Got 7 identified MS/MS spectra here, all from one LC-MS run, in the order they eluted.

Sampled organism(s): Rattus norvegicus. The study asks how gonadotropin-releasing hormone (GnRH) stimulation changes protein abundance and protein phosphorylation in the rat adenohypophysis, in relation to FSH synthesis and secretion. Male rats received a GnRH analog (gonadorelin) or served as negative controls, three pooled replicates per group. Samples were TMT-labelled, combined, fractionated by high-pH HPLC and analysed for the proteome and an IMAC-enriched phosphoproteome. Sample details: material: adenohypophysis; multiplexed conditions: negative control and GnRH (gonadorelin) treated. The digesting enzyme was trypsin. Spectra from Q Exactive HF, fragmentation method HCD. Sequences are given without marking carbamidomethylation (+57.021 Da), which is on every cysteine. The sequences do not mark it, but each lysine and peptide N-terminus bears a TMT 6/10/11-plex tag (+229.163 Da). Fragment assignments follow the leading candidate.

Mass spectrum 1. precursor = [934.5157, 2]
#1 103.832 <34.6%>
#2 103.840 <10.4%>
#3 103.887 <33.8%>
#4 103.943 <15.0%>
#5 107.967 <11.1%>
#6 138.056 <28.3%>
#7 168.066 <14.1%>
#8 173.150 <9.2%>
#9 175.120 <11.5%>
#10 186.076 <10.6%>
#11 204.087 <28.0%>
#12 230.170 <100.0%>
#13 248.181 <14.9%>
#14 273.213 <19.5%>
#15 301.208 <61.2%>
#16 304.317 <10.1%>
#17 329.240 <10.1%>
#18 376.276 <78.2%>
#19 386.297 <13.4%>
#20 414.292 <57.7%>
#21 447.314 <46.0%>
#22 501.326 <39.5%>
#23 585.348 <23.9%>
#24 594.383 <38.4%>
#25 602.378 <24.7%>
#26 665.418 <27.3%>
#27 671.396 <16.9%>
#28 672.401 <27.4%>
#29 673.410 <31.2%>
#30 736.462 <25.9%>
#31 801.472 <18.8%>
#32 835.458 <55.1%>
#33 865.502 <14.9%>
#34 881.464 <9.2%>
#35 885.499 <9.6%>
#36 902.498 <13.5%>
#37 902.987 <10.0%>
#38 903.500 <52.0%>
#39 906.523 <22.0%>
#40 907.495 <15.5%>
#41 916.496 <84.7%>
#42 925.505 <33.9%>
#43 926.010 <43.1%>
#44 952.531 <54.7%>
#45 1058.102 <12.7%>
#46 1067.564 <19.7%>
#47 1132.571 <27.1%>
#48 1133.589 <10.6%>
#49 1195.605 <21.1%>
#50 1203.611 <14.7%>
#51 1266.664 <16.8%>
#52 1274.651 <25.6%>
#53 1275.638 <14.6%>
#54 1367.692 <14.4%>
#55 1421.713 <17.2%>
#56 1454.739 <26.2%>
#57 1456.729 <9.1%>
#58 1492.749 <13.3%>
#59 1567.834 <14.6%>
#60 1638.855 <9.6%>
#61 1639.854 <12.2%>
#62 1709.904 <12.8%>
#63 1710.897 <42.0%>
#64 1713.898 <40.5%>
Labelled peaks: 376.276 (y_1 +K), 447.314 (y_2 +A), 594.383 (y_3 +F), 665.418 (y_4 +A), 736.462 (y_5 +A), 865.502 (y_6 +E), 952.531 (y_7 +S), 1067.564 (y_8 +D), 1195.605 (y_9 +Q), 1266.664 (y_10 +A), 1367.692 (y_11 +T), 1454.739 (y_12 +S), 1567.834 (y_13 +L), 301.208 (b_1 +A), 414.292 (b_2 +L), 501.326 (b_3 +S), 602.378 (b_4 +T), 673.410 (b_5 +A), 801.472 (b_6 +Q), 916.496 (b_7 +D), 1132.571 (b_9 +SE), 1203.611 (b_10 +A), 1274.651 (b_11 +A), 1421.713 (b_12 +F), 1492.749 (b_13 +A), 273.213 (a_1), 386.297 (a_2), 925.505 (precursor-H2O²⁺), 926.010 (precursor-NH3²⁺), 230.170 (whole tag)
Potential peptides:
* ALSTAQDSEAAFAK | 0.99
Monoisotopic mass: 1867.0093 Da; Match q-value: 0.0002

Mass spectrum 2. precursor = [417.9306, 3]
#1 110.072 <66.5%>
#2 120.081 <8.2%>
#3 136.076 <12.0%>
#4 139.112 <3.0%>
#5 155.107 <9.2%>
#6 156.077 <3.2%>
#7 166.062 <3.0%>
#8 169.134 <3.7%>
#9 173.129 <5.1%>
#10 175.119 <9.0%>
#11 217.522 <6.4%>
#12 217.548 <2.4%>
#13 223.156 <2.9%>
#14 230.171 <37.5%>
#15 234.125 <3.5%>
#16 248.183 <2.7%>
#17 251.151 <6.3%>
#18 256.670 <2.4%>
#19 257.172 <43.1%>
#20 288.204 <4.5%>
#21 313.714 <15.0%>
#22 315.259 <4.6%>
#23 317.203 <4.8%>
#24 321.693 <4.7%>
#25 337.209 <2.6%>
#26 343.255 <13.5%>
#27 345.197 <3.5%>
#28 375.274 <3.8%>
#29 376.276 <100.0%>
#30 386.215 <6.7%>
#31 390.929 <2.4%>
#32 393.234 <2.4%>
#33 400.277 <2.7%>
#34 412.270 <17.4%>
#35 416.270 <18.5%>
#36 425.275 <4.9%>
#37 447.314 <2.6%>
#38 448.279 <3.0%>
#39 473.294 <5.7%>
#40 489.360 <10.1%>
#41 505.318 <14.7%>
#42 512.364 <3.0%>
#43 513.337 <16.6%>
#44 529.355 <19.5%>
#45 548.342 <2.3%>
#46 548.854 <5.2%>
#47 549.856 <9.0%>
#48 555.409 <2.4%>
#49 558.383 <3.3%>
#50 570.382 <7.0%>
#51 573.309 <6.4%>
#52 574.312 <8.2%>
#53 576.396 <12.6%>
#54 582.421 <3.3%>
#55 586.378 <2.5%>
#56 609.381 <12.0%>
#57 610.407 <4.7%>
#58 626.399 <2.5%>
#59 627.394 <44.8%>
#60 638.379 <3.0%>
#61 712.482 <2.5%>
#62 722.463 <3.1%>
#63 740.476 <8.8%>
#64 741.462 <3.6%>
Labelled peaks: 376.276 (y_1 +K), 489.360 (y_2 +L), 576.396 (y_3 +S), 317.203 (b_1 +S), 416.270 (b_2 +V), 529.355 (b_3 +L), 558.383 (y_3-H2O), 230.171 (whole tag)
Potential peptides:
* SVLM[+15.9949]SLK | 0.98
Monoisotopic mass: 1250.7674 Da; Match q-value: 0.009

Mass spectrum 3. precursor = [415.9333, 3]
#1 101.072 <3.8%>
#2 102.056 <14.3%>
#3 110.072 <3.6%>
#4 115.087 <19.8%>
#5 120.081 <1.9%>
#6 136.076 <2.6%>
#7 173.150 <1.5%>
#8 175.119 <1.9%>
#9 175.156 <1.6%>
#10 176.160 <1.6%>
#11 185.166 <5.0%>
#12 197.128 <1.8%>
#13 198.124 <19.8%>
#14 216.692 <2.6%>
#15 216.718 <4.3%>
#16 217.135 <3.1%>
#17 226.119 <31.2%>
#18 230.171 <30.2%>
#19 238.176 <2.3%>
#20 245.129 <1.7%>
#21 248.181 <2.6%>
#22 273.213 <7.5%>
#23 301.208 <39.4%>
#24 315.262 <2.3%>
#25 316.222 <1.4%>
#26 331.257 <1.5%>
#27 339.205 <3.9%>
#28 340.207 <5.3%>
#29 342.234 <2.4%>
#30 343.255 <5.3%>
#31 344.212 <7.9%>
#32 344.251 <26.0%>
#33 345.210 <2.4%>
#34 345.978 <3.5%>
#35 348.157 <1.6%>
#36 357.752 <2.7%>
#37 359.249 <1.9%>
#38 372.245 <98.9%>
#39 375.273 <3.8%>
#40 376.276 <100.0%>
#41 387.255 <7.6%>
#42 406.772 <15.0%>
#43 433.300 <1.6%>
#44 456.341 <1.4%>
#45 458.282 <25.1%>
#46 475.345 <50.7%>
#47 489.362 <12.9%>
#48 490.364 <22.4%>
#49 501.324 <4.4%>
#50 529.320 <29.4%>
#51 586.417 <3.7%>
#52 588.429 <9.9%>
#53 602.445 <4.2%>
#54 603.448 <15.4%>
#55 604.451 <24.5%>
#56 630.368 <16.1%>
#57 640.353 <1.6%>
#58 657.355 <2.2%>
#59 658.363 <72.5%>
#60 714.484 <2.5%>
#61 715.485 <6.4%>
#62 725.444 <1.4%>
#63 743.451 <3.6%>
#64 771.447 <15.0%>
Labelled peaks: 376.276 (y_1 +K), 475.345 (y_2 +V), 238.176 (y_2²⁺), 588.429 (y_3 +L), 343.255 (b_1 +L), 458.282 (b_2 +D), 529.320 (b_3 +A), 658.363 (b_4 +E), 771.447 (b_5 +L), 359.249 (y_1-NH3), 640.353 (b_4-H2O), 315.262 (a_1), 501.324 (a_3), 630.368 (a_4), 743.451 (a_5), 102.056 (Imm-E), 230.171 (whole tag)
Potential peptides:
* LDAELVK | 0.95
Monoisotopic mass: 1244.7746 Da; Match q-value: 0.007

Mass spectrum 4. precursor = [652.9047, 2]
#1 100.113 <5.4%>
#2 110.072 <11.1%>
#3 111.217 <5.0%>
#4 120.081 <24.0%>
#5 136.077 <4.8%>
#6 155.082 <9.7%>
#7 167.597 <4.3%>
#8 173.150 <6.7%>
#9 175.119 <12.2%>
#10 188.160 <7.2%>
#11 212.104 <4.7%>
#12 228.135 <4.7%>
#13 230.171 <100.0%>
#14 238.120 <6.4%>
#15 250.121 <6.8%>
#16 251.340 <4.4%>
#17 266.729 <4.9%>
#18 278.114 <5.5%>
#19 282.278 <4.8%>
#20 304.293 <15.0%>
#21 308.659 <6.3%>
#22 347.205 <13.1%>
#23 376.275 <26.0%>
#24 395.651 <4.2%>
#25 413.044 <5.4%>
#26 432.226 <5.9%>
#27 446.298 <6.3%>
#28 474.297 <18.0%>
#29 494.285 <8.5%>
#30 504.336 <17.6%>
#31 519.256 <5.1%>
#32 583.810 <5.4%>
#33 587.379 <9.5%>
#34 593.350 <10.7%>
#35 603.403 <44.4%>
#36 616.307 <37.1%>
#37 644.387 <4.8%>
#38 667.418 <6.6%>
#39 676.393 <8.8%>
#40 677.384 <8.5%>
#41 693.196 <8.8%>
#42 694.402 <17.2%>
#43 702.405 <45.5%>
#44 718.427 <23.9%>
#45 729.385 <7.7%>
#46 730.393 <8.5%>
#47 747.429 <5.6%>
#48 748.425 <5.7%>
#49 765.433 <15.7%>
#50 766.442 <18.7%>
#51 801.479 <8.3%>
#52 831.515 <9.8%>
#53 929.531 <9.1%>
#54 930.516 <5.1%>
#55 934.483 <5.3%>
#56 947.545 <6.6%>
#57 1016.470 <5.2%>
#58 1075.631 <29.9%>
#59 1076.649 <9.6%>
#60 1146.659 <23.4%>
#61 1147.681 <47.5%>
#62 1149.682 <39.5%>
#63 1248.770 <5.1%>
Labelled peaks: 376.275 (y_1 +K), 504.336 (y_2 +Q), 603.403 (y_3 +V), 718.427 (y_4 +D), 831.515 (y_5 +L), 474.297 (b_2 +PF), 587.379 (b_3 +L), 702.405 (b_4 +D), 801.479 (b_5 +V), 929.531 (b_6 +Q), 446.298 (a_2), 644.387 (precursor-NH3²⁺), 120.081 (Imm-F), 230.171 (whole tag)
Potential peptides:
* PFLDVQK | 0.98
Monoisotopic mass: 1303.7906 Da; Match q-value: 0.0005
Probably mixed in: TYVTAPGTGFLPGDTAR/3 at m/z 651.68, with 175.119 (y_1), 347.205 (y_3), 494.285 (b_2), 519.256 (y_5), 593.350 (b_3), 616.307 (y_6), 694.402 (b_4), 765.433 (b_5)

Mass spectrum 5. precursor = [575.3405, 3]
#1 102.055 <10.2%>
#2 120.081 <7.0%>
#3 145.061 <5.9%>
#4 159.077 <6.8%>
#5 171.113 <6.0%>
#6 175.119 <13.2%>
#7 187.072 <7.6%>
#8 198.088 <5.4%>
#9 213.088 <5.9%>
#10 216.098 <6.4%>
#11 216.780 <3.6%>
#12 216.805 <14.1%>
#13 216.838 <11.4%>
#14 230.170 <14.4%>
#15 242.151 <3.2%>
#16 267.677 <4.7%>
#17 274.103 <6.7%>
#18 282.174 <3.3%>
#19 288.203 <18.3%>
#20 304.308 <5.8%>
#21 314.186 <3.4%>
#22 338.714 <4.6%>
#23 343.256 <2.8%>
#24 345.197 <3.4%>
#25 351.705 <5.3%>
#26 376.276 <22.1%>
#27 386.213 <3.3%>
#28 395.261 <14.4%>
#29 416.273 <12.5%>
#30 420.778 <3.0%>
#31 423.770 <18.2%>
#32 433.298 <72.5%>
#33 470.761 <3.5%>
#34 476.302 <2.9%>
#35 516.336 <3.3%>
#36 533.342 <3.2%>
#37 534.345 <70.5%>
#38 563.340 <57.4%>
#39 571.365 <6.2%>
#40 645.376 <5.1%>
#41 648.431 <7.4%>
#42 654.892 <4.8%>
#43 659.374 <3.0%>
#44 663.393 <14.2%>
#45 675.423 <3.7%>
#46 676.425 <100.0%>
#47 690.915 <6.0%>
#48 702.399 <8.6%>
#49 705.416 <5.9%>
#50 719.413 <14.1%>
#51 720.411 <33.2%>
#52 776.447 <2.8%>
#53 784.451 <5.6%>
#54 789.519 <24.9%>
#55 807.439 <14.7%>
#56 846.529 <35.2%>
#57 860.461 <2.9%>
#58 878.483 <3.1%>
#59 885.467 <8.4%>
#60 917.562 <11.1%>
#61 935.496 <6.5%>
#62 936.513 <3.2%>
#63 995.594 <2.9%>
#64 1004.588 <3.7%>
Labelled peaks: 376.276 (y_1 +K), 433.298 (y_2 +G), 534.345 (y_3 +T), 267.677 (y_3²⁺), 663.393 (y_4 +E), 720.411 (y_5 +G), 807.439 (y_6 +S), 878.483 (y_7 +A), 935.496 (y_8 +G), 416.273 (b_2 +SV), 563.340 (b_3 +F), 676.425 (b_4 +I), 789.519 (b_5 +L), 846.529 (b_6 +G), 917.562 (b_7 +A), 1004.588 (b_8 +S), 516.336 (y_3-H2O), 645.376 (y_4-H2O), 702.399 (y_5-H2O), 351.705 (y_5-H2O²⁺), 860.461 (y_7-H2O), 648.431 (a_4), 145.061 (internal SG), 159.077 (internal AS), 171.113 (internal LG), 187.072 (internal GE), 198.088 (internal GAS-H2O), 216.098 (internal GAS), 242.151 (internal LGA), 274.103 (internal SGE), 102.055 (Imm-E), 120.081 (Imm-F), 230.170 (whole tag)
Potential peptides:
* SVFILGASGETGK | 0.99
Monoisotopic mass: 1722.9922 Da; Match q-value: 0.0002

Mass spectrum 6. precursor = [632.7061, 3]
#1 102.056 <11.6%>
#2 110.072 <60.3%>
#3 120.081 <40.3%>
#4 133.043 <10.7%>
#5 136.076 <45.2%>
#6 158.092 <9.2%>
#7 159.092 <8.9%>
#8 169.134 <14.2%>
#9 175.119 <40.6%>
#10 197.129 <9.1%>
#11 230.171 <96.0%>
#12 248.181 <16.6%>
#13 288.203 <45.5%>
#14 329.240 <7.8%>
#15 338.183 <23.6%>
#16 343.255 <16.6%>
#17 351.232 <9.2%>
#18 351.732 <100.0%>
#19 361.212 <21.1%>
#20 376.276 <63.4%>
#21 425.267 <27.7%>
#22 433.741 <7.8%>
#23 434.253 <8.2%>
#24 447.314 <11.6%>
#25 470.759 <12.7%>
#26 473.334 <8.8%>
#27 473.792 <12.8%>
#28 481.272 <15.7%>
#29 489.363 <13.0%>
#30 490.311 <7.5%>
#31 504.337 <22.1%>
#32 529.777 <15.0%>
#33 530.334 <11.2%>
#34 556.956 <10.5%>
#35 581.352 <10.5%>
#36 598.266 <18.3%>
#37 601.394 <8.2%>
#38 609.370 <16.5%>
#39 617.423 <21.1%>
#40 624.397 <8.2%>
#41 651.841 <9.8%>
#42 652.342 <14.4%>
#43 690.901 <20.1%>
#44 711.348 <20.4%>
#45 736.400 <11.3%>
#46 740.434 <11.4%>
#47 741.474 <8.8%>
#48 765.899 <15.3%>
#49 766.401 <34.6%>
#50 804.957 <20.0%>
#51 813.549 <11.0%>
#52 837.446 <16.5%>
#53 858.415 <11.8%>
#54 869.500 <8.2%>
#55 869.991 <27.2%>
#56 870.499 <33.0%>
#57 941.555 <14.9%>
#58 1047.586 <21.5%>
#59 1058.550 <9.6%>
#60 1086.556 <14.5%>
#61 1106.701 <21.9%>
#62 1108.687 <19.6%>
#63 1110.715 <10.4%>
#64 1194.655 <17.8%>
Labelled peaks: 175.119 (y_1 +R), 288.203 (y_2 +L), 736.400 (y_6), 837.446 (y_7 +T), 1047.586 (y_9 +PL), 1194.655 (y_10 +F), 351.732 (b_2²⁺ +KD), 425.267 (b_3²⁺ +F), 473.792 (b_4²⁺ +P), 530.334 (b_5²⁺ +L), 609.370 (b_7²⁺ +TG), 690.901 (b_8²⁺ +Y), 740.434 (b_9²⁺ +V), 804.957 (b_10²⁺ +E), 158.092 (y_1-NH3), 102.056 (Imm-E), 120.081 (Imm-F), 136.076 (Imm-Y), 230.171 (whole tag)
Potential peptides:
* KDFPLTGYVELR | 0.99
Monoisotopic mass: 1895.0922 Da; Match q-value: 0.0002

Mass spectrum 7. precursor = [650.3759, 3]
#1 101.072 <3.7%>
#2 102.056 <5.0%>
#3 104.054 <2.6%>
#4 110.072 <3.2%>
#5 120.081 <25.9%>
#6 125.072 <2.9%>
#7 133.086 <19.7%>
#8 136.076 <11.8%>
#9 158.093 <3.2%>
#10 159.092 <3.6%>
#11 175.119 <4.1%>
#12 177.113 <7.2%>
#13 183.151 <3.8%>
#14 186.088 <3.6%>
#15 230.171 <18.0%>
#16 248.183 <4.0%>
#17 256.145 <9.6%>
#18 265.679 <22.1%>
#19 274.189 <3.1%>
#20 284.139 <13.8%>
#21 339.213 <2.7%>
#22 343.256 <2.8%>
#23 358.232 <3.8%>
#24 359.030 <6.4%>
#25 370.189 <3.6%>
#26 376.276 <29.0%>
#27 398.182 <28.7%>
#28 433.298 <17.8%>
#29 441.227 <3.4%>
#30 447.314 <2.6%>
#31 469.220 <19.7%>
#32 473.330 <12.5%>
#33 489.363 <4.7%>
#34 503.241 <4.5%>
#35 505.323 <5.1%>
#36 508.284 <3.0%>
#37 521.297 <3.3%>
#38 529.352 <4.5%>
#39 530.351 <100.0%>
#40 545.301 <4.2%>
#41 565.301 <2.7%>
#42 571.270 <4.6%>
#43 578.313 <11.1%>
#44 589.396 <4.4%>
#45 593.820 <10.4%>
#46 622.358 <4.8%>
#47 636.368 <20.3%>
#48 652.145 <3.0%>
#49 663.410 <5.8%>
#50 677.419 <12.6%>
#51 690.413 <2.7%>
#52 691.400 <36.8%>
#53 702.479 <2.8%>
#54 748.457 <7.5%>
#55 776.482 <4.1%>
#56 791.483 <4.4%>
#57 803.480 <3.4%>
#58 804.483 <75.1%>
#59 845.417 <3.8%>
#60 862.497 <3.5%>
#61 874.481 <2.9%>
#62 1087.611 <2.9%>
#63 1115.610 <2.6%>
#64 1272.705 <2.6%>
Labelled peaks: 376.276 (y_1 +K), 433.298 (y_2 +G), 530.351 (y_3 +P), 265.679 (y_3²⁺), 677.419 (y_4 +F), 339.213 (y_4²⁺), 748.457 (y_5 +A), 862.497 (y_6 +N), 358.232 (b_1 +Q), 521.297 (b_2 +Y), 578.313 (b_3 +G), 691.400 (b_4 +I), 804.483 (b_5 +I), 1087.611 (b_7 +PW), 1272.705 (b_9 +NA), 158.093 (internal NA-CO), 186.088 (internal NA), 256.145 (internal PW-CO), 284.139 (internal PW), 398.182 (internal PWN), 469.220 (internal PWNA), 101.072 (Imm-Q), 120.081 (Imm-F), 136.076 (Imm-Y), 159.092 (Imm-W), 230.171 (whole tag)
Potential peptides:
* QYGIIPWNAFPGK | 0.99
Monoisotopic mass: 1948.0976 Da; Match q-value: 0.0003